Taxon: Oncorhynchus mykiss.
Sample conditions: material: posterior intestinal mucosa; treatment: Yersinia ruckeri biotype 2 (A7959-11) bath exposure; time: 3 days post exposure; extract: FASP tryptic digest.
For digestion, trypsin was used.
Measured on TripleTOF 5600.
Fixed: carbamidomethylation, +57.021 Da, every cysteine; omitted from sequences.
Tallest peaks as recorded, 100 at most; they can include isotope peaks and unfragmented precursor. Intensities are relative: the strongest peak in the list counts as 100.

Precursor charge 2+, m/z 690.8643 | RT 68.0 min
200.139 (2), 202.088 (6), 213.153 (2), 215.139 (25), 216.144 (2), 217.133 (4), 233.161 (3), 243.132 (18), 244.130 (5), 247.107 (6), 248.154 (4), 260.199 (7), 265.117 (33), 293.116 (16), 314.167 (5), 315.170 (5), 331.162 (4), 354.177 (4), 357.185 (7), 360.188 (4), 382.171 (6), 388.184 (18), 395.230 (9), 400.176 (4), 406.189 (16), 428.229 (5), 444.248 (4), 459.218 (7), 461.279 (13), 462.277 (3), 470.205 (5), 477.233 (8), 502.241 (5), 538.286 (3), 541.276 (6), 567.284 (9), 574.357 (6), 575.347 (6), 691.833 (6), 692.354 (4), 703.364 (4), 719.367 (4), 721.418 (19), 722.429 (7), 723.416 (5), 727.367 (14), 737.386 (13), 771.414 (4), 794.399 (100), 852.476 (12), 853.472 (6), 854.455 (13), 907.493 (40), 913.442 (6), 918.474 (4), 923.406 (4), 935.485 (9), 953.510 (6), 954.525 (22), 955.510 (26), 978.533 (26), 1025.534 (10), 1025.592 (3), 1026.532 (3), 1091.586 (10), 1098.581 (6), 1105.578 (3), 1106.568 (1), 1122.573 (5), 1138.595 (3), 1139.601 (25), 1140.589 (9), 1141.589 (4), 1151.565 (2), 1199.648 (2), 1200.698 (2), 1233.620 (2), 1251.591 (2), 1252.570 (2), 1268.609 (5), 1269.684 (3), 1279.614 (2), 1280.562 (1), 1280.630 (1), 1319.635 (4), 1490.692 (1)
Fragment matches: 260.20 y2, 461.28 y4, 574.36 y5, 721.42 y6, 852.48 y7, 953.51 y8, 1138.60 y10, 243.13 b2, 444.25 y4-NH3, 935.49 y8-H2O, 215.14 a2, 216.14 a2 13C, 853.47 y7 13C
First choice: LENATMFLSNLK (0.99)
Mods: none
Formula: C61H101N15O19S
Calculated monoisotopic mass: 1379.7119 Da
Mass error: +1.6 ppm
Bonds covered: 7 of 11
From protein: Cystathionine gamma-lyase (LOC110524183, A0A8C7NL74)
Protein positions: 326-337
Organism: Oncorhynchus mykiss